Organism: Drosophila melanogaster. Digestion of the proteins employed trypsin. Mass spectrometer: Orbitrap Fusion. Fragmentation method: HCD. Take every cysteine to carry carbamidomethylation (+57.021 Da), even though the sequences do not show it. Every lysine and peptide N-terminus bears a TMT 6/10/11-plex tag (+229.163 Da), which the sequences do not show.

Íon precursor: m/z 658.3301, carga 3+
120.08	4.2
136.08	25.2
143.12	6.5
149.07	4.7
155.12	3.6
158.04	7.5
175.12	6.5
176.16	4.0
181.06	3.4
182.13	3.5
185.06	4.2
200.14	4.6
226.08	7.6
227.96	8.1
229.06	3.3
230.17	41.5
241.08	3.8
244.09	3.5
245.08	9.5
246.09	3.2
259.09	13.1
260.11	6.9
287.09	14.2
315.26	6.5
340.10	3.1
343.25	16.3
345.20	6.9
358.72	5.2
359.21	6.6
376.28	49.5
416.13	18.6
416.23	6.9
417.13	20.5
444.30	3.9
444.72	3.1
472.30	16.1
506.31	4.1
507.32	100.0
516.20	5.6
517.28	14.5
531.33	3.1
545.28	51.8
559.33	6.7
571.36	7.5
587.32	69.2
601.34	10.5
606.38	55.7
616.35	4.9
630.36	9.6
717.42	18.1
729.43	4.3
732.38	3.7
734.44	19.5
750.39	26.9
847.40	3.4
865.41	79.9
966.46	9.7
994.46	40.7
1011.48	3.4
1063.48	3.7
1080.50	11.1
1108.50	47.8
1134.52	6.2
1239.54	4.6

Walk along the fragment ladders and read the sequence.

The 3+ precursor at m/z 658.3301 corresponds to a neutral mass of 1971.968 Da.

Start at 19.018 (water plus a proton) and follow the y series from the C-terminus:
y1 376.28: +357.26 = K(+229.16)
y2 507.32: +131.04 = M
y3 606.38: +99.06 = V
y4 734.44: +128.06 = Q
Gap between the last y ion and the whole peptide (MH+): 1238.54 = a gap that this step does not resolve

Starting from a proton (1.007), the b series reads from the N-terminus:
b1 343.25: +342.24 = L/I with the terminal +229.16
b2 472.30: +129.05 = E
b3 587.32: +115.02 = D
b4 750.39: +163.07 = Y
b5 865.41: +115.02 = D
b6 994.46: +129.05 = E
b7 1108.50: +114.04 = N
b8 1239.54: +131.04 = M

Peptide matched to the spectrum: IEDYDENMQVMK, computed mass 1971.969 Da. The mass differences alone cannot distinguish L from I.

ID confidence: confident
Ions assigned: 136.08 imm(Y); 226.08 internal-EN-H2O; 230.17 intact tag; 244.09 internal-EN; 245.08 internal-ED; 246.09 internal-NM; 260.11 internal-MQ; 315.26 a1; 343.25 b1; 359.21 y4-NH3(2+); 376.28 y1; 444.30 a2; 472.30 b2; 507.32 y2; 559.33 a3; 587.32 b3; 606.38 y3; 717.42 y4-NH3; 732.38 b4-H2O; 734.44 y4; 750.39 b4; 847.40 b5-H2O; 865.41 b5; 966.46 a6; 994.46 b6; 1080.50 a7; 1108.50 b7; 1239.54 b8